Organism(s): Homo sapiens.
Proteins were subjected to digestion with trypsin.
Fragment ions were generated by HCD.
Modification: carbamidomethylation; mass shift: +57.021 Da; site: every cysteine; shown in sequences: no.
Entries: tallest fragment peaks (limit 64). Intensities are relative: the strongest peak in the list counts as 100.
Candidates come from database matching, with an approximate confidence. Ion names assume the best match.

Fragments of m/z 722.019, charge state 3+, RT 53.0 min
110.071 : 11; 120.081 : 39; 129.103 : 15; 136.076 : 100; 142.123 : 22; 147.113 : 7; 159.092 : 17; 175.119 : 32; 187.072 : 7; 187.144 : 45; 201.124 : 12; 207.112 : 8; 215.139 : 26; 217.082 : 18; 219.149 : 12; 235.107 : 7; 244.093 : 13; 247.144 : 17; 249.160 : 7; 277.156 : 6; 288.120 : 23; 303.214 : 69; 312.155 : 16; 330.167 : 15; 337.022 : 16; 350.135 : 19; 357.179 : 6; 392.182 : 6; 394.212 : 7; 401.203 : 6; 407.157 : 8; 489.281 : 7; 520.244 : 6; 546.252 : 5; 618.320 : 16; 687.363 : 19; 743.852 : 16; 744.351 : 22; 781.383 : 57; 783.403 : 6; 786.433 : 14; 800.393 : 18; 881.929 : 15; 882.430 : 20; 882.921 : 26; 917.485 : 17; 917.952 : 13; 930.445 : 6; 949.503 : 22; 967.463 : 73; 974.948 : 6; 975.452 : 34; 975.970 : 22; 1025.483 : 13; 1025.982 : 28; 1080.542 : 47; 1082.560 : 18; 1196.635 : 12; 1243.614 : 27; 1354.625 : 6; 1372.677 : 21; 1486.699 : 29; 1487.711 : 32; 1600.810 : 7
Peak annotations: immonium Y 136.076 | y7 967.463 | y2 303.214 | y6 781.383 | y8 1080.542 | a2 187.144 | y15 2+ 13C 975.452 | y11 13C 1487.711 | y1 175.119 | y11 1486.699 | y16 2+ 13C 1025.982 | y9 1243.614 | b2 215.139 | int(TDA) 288.120 | y11 2+ 13C 744.351 | y13 2+ 13C 882.430 | int(DAY) 350.135 | y12 2+ 800.393 | int(TD) 217.082 | immonium W 159.092 | y5 618.320 | y11 2+ 743.852 | b3-H2O 312.155 | y13 2+ 881.929 | b3 330.167 | y16 2+ 1025.483 | int(DQ) 244.093 | int(AY-CO) 207.112 | int(DQY) 407.157 | y4 489.281 | int(YL-CO) 249.160 | int(AY) 235.107 | int(DA) 187.072 | int(YL) 277.156 | int(YLDQ) 520.244 | int(YLD) 392.182 | b4 401.203 | y15 2+ 974.948 | int(LDQ) 357.179 | b5-H2O 546.252
Possible identities:
  ITDAYLDQYLWYEADKR with an M+1 precursor (prob. 0.90)
Elemental formula: C100H143N23O31
Matched intensity: 72%
Bond coverage: 14 of 16
Order not shown by the fragments: D7-Q8, A14-D15